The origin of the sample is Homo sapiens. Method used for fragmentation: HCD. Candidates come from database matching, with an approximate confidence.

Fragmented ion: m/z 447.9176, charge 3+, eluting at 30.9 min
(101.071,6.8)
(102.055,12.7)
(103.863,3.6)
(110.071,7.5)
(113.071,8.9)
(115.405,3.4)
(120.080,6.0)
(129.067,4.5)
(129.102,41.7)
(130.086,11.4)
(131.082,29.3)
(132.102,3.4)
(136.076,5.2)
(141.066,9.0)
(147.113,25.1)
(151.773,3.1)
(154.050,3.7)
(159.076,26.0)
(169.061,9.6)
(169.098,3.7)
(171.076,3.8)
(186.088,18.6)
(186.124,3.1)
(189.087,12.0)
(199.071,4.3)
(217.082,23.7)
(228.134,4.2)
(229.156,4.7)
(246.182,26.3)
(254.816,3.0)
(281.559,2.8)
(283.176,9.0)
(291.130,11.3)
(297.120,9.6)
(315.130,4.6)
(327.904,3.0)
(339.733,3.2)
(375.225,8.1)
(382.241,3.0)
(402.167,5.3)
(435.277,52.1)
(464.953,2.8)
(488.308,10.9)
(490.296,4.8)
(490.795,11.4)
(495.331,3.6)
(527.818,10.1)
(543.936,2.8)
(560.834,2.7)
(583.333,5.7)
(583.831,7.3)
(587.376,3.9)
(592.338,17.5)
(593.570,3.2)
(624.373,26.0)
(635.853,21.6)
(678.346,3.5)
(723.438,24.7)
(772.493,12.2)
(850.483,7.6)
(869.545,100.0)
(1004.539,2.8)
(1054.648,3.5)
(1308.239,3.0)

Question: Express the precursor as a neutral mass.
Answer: Neutral mass = 3 × (m/z − 1.00728) = 1340.731 Da.

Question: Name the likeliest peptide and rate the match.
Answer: ASEGQPGKVIEVK - 0.99

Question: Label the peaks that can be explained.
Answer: Q immonium 101.071, E immonium 102.055, y1-H2O 129.102, y1-NH3 130.086, a2 131.082, b2-H2O 141.066, y1 147.113, b2 159.076, GQ internal 186.088, GK internal 186.124, SE-CO internal 189.087, SE-H2O internal 199.071, SE internal 217.082, y2-NH3 229.156, y2 246.182, PGK internal 283.176, EGQ-H2O internal 297.120, EGQ internal 315.130, y3 375.225, y8^2+ 435.277, y4 488.308, y9-H2O^2+ 490.296, y9-NH3^2+ 490.795, PGKVI internal 495.331, y10^2+ 527.818, y11-H2O^2+ 583.333, y11-H2O^2+ isotope 583.831, y5 587.376, y11^2+ 592.338, PGKVIE internal 624.373, y12^2+ 635.853, y7 772.493, y8 869.545

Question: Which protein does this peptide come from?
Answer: Ester hydrolase C11orf54 (C11orf54, Q9H0W9), residues 162 to 174.

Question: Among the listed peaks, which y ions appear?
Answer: y1, y2, y3, y4, y5, y7, y8, y10, y11 and y12.